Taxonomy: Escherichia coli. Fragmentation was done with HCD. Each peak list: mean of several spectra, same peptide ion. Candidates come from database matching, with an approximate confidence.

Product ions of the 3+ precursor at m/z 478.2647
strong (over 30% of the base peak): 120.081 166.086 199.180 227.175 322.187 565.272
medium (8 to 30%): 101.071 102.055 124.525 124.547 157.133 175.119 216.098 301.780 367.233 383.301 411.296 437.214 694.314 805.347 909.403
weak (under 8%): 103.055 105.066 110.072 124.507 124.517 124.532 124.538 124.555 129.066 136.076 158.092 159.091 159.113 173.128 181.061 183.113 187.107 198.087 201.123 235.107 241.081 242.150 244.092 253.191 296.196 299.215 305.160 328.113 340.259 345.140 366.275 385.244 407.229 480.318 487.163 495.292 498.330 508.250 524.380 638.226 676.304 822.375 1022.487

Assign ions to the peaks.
{"y1 +R": 175.12, "y2 +F": 322.19, "y3 +D": 437.21, "y4 +A": 508.25, "y5 +G": 565.27, "y6 +E": 694.31, "y7 +Q": 822.38, "y8 +S": 909.40, "y9 +L": 1022.49, "b2 +LI": 227.18, "b4 +AL": 411.30, "b5 +L": 524.38, "y1-NH3": 158.09, "y2-NH3": 305.16, "y6-H2O": 676.30, "y7-NH3": 805.35, "a2": 199.18, "a4": 383.30, "internal GA": 129.07, "internal LS-CO": 173.13, "internal LS-H2O": 183.11, "internal SQ-H2O": 198.09, "internal LS": 201.12, "internal SQ": 216.10, "internal GAD": 244.09, "internal SQE": 345.14, "internal ALLS": 385.24, "immonium Q": 101.07, "immonium E": 102.06, "immonium F": 120.08}

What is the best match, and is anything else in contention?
{"LIALLSQEGADFR": "confident, 99%"}